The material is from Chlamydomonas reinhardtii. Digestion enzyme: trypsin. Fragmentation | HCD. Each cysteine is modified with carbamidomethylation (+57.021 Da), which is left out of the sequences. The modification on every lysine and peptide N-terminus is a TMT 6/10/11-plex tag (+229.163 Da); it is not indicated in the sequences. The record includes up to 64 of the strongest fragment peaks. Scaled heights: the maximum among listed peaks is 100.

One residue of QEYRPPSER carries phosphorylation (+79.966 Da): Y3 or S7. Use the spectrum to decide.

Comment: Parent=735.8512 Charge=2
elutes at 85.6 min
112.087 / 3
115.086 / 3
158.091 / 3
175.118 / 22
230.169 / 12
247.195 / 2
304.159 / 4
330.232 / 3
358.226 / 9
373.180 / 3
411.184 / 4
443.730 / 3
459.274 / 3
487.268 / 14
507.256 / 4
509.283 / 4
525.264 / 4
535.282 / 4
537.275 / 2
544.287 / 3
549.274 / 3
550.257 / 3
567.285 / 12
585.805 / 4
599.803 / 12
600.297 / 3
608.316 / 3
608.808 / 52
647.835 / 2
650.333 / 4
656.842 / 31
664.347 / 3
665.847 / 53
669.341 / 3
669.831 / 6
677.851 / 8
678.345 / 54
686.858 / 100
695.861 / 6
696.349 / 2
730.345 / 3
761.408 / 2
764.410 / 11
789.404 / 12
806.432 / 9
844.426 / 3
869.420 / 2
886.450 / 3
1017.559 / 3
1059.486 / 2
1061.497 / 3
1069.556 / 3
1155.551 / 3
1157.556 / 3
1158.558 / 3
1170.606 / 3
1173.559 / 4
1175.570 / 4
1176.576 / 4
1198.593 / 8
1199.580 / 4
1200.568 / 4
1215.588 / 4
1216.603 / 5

The residue carrying it is S7: QEYRPPS[+79.9663]ER. Take y(6)²⁺ at 411.184, b(3) at 650.333 and b(4) at 806.432: this evidence fits S7 and not Y3.

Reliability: near certain, 99%
Assignments:
112.087  imm. R-NH3
158.091  y(1)-NH3
175.118  y(1)
230.169  whole tag
304.159  y(2)
330.232  a(1)
358.226  b(1)
373.180  y(3)-H3PO4
411.184  y(6)²⁺
443.730  b(5)-NH3²⁺
459.274  a(2)
487.268  b(2)
535.282  b(7)-H3PO4²⁺
567.285  y(5)-H3PO4
599.803  b(8)-H3PO4²⁺
650.333  b(3)
686.858  precursor-H3PO4²⁺
789.404  b(4)-NH3
806.432  b(4)
886.450  b(5)-NH3
1069.556  b(7)-H3PO4
1198.593  b(8)-H3PO4